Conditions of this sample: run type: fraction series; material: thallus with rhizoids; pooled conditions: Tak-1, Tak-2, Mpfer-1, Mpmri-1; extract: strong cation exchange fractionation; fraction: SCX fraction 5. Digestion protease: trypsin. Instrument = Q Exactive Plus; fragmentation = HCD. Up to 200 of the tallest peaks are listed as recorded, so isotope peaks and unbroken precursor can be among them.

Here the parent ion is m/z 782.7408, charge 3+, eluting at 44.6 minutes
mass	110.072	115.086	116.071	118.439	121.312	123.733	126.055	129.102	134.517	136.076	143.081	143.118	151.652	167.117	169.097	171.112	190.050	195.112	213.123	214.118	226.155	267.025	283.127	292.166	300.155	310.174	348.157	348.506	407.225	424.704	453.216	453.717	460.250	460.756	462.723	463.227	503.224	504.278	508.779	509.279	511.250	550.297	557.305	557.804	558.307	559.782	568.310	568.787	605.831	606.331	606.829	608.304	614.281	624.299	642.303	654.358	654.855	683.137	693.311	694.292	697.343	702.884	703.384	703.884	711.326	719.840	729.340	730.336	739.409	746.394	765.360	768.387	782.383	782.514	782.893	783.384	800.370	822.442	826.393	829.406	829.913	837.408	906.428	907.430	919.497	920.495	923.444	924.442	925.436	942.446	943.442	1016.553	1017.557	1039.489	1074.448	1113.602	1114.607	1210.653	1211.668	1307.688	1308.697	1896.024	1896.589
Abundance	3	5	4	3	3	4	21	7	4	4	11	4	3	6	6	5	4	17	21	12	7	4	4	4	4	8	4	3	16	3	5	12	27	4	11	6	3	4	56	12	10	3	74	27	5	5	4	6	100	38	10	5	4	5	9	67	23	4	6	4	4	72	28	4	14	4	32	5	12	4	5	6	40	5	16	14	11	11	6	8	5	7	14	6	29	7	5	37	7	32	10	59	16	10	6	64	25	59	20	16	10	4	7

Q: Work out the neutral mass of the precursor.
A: Mass (neutral) 2345.201 Da, computed as (m/z − 1.00728) × 3.

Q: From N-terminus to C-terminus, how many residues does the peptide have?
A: The peptide is 24 residues long.

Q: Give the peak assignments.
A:
822.442 y8
919.497 y9
460.250 y9^2
1016.553 y10
508.779 y10^2
1113.602 y11
557.305 y11^2
1210.653 y12
605.831 y12^2
654.358 y13^2
702.884 y14^2
746.394 y15^2
143.081 b2
214.118 b3
568.310 b6
697.343 b7
768.387 b8
942.446 b10
1039.489 b11
568.787 b12^2
550.297 b6-H2O
837.408 b9-H2O
924.442 b10-H2O
462.723 b10-H2O^2
511.250 b11-H2O^2
559.782 b12-H2O^2
608.304 b13-H2O^2
115.086 a2
167.117 int PP-CO
169.097 int AP
195.112 int PP
226.155 int PK
292.166 int PPP
642.303 int PKEEAS
460.756 y9^2 13C
463.227 b10-H2O^2 13C
509.279 y10^2 13C
557.804 y11^2 13C
558.307 y11^2 13C2
606.331 y12^2 13C
606.829 y12^2 13C2
654.855 y13^2 13C
703.384 y14^2 13C
703.884 y14^2 13C2
920.495 y9 13C
943.442 b10 13C
1017.557 y10 13C
1114.607 y11 13C

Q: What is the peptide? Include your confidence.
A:
  AAAPKEEASSPPPPPPPSPTPAPR (almost certain, 99%)

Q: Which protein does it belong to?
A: Acetyltransferase component of pyruvate dehydrogenase complex (AXG93_3822s1260, A0A176WJT1), residues 393 to 416; the same sequence is also encoded elsewhere (other genes: 1).

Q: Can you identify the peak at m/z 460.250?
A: Ion y9^2 is the peak at m/z 460.250: the last 9 residues (PPSPTPAPR), charge 2+.

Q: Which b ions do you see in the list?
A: b2, b3, b6, b7, b8, b10, b11 and b12.